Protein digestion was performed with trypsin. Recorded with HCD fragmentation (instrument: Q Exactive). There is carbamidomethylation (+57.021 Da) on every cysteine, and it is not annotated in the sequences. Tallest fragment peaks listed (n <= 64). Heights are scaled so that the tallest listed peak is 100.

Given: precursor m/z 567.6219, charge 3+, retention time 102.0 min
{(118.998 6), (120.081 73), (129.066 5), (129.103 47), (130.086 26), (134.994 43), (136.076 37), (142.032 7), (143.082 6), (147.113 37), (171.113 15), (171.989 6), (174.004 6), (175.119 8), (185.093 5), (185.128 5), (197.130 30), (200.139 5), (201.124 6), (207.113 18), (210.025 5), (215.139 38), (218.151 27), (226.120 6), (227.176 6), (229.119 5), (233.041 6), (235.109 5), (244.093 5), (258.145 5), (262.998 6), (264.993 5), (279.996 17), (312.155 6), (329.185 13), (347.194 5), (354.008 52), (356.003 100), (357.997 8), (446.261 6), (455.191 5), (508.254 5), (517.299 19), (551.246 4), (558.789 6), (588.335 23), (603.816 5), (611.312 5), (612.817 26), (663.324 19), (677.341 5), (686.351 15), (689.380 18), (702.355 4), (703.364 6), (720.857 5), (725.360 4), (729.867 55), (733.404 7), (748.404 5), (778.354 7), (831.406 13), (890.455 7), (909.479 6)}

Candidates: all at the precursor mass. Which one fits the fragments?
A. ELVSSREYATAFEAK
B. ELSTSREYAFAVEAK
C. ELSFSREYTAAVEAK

Option C.

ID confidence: very strong, 99%
Annotated peaks:
- F immonium, 120.081
- y1-H2O, 129.103
- y1-NH3, 130.086
- Y immonium, 136.076
- int AA, 143.082
- y1, 147.113
- int AV, 171.113
- y2-H2O, 200.139
- y2-NH3, 201.124
- int SF-CO, 207.113
- a2, 215.139
- y2, 218.151
- int VE, 229.119
- int SF, 235.109
- b3-H2O, 312.155
- y3-H2O, 329.185
- y3, 347.194
- y4, 446.261
- y5, 517.299
- y6, 588.335
- y11-H2O^2, 603.816
- y11^2, 612.817
- y12-H2O^2, 677.341
- y12^2, 686.351
- y7, 689.380
- b6-H2O, 702.355
- y13-H2O^2, 720.857
- y13^2, 729.867
- b7-H2O, 831.406